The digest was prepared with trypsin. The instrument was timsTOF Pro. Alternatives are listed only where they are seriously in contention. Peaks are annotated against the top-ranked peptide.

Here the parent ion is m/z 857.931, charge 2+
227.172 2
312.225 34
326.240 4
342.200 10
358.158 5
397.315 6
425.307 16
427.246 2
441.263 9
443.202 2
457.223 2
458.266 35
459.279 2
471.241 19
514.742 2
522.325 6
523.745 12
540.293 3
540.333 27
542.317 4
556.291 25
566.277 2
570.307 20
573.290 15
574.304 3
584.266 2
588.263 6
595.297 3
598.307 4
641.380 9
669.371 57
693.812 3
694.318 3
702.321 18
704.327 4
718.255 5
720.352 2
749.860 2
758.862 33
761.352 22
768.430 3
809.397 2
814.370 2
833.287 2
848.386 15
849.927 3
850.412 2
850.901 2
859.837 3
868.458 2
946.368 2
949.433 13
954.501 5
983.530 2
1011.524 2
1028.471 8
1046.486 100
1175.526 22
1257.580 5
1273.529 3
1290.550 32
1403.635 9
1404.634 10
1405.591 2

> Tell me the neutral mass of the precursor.
It is 1713.847 Da, since (m/z − 1.00728) × 2 gives that value.

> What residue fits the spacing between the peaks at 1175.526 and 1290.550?
Gap of 115.024 observed, consistent with residue mass 115.027 for aspartate (D).

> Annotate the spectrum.
227.172 [int(IL)]; 312.225 [b3]; 326.240 [int(VIL)]; 342.200 [int(ILD)]; 358.158 [int(LDE)]; 397.315 [a4]; 425.307 [b4]; 441.263 [int(VILD)]; 458.266 [y4]; 471.241 [int(ILDE)]; 514.742 [y10-H2O++]; 522.325 [b5-H2O]; 523.745 [y10++]; 540.333 [b5]; 573.290 [y5]; 588.263 [y11++]; 641.380 [a6]; 669.371 [b6]; 693.812 [y13-NH3++]; 694.318 [y13-NH3++ isotope]; 702.321 [y13++]; 704.327 [y6]; 749.860 [y14-H2O++]; 758.862 [y14++]; 761.352 [y7]; 848.386 [y8]; 949.433 [y9]; 954.501 [b9]; 983.530 [a10]; 1011.524 [b10]; 1028.471 [y10-H2O]; 1046.486 [y10]; 1175.526 [y11]; 1257.580 [b12]; 1273.529 [y12-NH3]; 1290.550 [y12]; 1403.635 [y13]; 1404.634 [y13 isotope]

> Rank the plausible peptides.
VVILDEPTSGMDPVSR
Confidence: 0.99
Also possible: none